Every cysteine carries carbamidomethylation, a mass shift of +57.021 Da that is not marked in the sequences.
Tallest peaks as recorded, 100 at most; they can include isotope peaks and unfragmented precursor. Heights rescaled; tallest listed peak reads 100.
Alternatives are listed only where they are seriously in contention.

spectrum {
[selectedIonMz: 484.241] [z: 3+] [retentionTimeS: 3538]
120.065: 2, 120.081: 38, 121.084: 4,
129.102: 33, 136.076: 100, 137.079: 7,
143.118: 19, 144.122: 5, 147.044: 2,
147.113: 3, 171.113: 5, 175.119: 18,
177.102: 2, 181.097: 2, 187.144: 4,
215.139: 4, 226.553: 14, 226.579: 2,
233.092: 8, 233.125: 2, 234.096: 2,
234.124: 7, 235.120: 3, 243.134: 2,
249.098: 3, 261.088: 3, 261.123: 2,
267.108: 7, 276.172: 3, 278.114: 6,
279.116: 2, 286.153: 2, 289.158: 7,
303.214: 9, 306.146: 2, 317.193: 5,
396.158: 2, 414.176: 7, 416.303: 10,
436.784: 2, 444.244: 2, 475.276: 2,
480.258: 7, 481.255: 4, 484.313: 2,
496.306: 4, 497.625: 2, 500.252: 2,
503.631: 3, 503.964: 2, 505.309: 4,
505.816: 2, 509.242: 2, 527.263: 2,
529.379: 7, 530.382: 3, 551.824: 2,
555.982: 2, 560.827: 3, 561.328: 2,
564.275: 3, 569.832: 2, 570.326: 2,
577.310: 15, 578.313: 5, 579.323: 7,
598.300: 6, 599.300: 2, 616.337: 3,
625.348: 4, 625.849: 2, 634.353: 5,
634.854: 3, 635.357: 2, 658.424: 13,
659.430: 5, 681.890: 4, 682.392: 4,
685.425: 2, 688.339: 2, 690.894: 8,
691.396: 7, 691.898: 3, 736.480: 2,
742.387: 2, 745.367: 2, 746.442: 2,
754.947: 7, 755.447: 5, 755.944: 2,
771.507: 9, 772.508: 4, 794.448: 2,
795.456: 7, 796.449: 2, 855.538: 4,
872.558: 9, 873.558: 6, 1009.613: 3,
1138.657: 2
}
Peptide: EHFIAFEPYAAR (0.99)
Chemical formula: C69H95N17O18
Bonds covered: 9 of 11
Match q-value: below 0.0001
Cleavage: one end was not made by the enzyme
What each peak is: 175.119 = y1 +R | 317.193 = y3 +AA | 480.258 = y4 +Y | 577.310 = y5 +P | 289.158 = y5++ | 267.108 = b2 +EH | 414.176 = b3 +F | 527.263 = b4 +I | 598.300 = b5 +A | 745.367 = b6 +F | 688.339 = y6-H2O | 249.098 = b2-H2O | 261.123 = internal-PY | 306.146 = internal-YAA | 120.081 = F immonium | 136.076 = Y immonium | 121.084 = F immonium isotope | 137.079 = Y immonium isotope | 578.313 = y5 isotope | 599.300 = b5 isotope

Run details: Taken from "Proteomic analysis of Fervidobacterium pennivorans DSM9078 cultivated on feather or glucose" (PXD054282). The sample comes from Fervidobacterium pennivorans DSM 9078. The sample: strain: DSM 9078; genome: CP003260. Proteins were subjected to digestion with trypsin. Recorded on Orbitrap Exploris 480.